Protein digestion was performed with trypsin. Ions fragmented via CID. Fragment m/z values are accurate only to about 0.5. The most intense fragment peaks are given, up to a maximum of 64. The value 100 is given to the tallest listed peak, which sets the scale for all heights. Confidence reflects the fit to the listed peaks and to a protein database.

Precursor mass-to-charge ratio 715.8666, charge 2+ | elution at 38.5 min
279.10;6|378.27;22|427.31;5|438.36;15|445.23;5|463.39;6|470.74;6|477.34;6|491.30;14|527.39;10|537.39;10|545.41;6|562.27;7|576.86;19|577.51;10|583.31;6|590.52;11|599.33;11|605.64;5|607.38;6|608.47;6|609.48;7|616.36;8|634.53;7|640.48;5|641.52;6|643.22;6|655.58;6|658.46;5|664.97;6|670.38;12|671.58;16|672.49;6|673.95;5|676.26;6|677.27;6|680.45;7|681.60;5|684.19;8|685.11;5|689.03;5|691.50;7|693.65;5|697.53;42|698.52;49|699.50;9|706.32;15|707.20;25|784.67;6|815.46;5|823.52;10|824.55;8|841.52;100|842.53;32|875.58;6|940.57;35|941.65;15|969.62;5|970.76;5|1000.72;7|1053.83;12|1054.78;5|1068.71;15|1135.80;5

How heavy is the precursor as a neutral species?
Computed: 1429.719 Da. Method: (m/z − 1.00728) × 2.

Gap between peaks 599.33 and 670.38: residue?
gap=71.05; residue=alanine (A); residue mass=71.04

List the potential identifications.
YDVLVGNAHVTDK - almost certain, 99%

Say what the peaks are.
599.33 [y_5] | 670.38 [y_6 +A] | 841.52 [y_8 +GN] | 940.57 [y_9 +V] | 1053.83 [y_10 +L] | 527.39 [y_10^2] | 279.10 [b_2 +YD] | 378.27 [b_3 +V] | 491.30 [b_4 +L] | 590.52 [b_5 +V] | 969.62 [b_9] | 1068.71 [b_10 +V] | 445.23 [y_4-NH3] | 823.52 [y_8-H2O] | 1135.80 [y_11-NH3] | 815.46 [b_8-NH3] | 463.39 [a_4] | 562.27 [a_5] | 707.20 [p-H2O^2] | 842.53 [y_8 13C] | 941.65 [y_9 13C] | 1054.78 [y_10 13C]

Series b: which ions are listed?
b2, b3, b4, b5, b9 and b10.

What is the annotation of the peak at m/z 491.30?
Peak at m/z 491.30, assigned b_4: the first 4 residues (YDVL), charge 1+.

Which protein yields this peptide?
Listeria/Bacterioides repeat-containing protein (SAMN02745229_03511, A0A1M6DFM6, Butyrivibrio fibrisolvens), residues 1391 to 1403.

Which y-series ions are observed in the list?
y5, y6, y8, y9 and y10.